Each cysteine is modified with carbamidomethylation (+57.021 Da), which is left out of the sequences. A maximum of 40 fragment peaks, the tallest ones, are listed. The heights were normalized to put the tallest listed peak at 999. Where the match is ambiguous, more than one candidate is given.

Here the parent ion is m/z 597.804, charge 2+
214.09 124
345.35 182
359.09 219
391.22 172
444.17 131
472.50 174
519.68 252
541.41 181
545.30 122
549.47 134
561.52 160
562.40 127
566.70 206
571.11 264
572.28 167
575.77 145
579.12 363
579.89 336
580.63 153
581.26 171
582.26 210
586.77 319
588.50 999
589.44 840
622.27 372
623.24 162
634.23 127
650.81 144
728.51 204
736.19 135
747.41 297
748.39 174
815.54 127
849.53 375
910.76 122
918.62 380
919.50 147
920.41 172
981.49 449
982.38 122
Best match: VNAYLSGVDEK (99%)
Theoretical neutral mass: 1193.5928 Da
Matched intensity: 26%
Bonds covered: 4 of 10
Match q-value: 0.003
From protein: Glutamine-dependent NAD(+) synthetase (KP509_16G081100, A0A8T2T294)
Protein positions: 302-312
Protein's organism: Ceratopteris richardii
Order taken from the database: V1-N2, A3-Y4, S6-V8, D9-K11
What each peak is: 588.50 (parent-H2O 2+); 981.49 (y9); 747.41 (y7); 748.39 (y7 isotope); 391.22 (y3); 634.23 (y6); 214.09 (b2); 982.38 (y9 isotope)

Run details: The biological source of the sample is Ceratopteris richardii. Sample conditions: run type: fraction series; material: frond extract; extract: native extract, size exclusion chromatography. The protease used was trypsin. The spectra were recorded on Orbitrap Fusion. Fragment masses are of low resolution, good to about 0.5 m/z.